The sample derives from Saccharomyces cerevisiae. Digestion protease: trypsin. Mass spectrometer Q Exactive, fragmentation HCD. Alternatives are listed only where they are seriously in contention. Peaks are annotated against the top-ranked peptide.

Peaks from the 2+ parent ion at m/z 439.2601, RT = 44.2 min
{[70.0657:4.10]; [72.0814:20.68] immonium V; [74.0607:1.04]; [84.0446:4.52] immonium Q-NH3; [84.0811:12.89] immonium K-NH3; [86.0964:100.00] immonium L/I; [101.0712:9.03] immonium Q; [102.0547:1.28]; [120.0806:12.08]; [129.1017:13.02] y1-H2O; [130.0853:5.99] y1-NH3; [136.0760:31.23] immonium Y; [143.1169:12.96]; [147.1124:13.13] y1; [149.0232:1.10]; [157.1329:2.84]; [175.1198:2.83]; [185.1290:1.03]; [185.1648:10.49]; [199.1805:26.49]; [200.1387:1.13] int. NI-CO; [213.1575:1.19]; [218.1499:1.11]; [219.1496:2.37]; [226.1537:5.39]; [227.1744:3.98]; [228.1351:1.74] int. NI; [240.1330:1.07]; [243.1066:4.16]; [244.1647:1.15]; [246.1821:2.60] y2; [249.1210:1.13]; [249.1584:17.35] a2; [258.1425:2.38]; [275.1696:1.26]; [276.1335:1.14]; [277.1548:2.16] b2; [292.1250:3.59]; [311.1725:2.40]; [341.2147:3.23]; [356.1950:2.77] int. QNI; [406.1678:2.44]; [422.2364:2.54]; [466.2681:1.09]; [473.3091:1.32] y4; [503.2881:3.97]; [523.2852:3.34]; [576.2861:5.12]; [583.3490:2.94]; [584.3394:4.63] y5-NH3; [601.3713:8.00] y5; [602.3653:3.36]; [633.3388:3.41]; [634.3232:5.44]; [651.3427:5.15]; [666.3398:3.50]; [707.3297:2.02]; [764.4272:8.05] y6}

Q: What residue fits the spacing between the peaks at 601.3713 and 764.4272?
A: The spacing comes out at 163.0559. That corresponds to tyrosine (Y), residue mass 163.0633.

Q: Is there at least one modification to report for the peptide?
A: No, nothing to report.

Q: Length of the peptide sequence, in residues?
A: 7 residues in total.

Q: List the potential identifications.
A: {"LYQNIVK": "85%", "LLQTFQK": "10%"}
The fragments do not clearly separate these candidates.

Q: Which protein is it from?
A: Protein PSP1 (PSP1, P50896), residues 785 to 791.

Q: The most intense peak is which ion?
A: The m/z 86.0964 peak is immonium L/I, meaning the immonium ion of leucine or isoleucine.

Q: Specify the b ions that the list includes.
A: b2.

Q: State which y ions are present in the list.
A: y1, y2, y4, y5 and y6.